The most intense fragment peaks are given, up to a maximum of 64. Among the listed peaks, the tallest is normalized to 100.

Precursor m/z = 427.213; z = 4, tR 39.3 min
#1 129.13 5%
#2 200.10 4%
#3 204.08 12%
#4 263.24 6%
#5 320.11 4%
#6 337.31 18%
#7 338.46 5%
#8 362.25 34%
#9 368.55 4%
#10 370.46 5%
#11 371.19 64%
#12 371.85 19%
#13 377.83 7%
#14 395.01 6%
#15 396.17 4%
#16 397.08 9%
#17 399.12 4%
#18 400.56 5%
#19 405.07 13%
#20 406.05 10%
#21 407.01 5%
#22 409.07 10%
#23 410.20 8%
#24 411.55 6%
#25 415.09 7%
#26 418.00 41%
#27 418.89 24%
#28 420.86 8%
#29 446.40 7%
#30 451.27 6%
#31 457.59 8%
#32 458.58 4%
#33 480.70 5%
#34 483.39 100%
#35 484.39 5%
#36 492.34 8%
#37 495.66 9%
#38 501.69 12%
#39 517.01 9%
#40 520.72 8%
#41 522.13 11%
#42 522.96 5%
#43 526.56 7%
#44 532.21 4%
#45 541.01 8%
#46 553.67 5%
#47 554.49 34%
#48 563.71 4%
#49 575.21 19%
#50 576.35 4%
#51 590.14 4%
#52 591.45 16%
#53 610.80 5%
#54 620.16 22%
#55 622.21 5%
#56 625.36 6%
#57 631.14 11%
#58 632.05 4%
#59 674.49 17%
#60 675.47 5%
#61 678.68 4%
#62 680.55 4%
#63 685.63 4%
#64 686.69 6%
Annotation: y2 +GK at 204.08 | y4 +IE at 446.40 | y5 +E at 575.21 | y6 +V at 674.49 | y8^2+ +YK at 483.39 | y9^2+ +D at 541.01 | y10^2+ +T at 591.45 | y11^2+ +G at 620.16 | y12^3+ +M at 457.59 | b1 +(+43.01)-R at 200.10 | b2 +H at 337.31 | b6^2+ at 371.19 | b8^2+ +YK at 517.01 | b10^2+ +VE at 631.14 | y5 isotope at 576.35 | y6 isotope at 675.47
Assignment: (+43.01)-RHMGTDYKVEIEGK
P(correct): 0.80
Neutral mass: 1704.823 Da

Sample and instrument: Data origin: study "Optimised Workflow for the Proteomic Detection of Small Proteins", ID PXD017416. Sample from Bacillus subtilis subsp. subtilis str. 168. Conditions of this sample: strain: 168 trp+; material: cells; extract: Lys-C digest; method: LTQ Orbitrap Elite, CID. Method used for fragmentation: CID. Fragments were measured at unit resolution, so match them within 0.5 m/z.